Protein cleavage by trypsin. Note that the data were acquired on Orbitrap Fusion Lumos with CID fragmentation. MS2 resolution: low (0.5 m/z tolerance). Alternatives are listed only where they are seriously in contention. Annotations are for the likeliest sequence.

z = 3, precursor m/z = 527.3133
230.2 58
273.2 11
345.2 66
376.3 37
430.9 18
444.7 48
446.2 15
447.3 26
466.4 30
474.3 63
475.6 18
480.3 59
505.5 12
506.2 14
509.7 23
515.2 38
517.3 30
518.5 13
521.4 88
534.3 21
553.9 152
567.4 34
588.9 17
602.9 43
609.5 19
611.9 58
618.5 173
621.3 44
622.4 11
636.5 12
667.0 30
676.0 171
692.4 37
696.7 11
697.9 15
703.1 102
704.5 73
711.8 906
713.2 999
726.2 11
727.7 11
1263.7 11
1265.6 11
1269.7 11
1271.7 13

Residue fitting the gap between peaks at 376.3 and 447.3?
The separation is 71.0, consistent with alanine (A) at residue mass 71.0.

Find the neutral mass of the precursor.
Multiplying (m/z − 1.00728) by 3 gives a neutral mass of 1578.918 Da.

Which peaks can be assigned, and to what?
345.2: b1 | 376.3: y1 | 444.7: b4++ | 447.3: y2 | 474.3: b2 | 480.3: b5++ | 517.3: y3-NH3 | 518.5: y3-NH3 13C | 521.4: precursor-H2O+++ | 534.3: y3 | 553.9: y7++ | 567.4: b7++ | 602.9: b8++ | 618.5: y8++ | 621.3: y4 | 622.4: y4 13C | 692.4: y5

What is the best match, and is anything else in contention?
(+229.16)-DEGK(+229.16)ASSAK(+229.16), probability 99%

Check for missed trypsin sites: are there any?
The enzyme failed to cut after K4, giving a count of 1.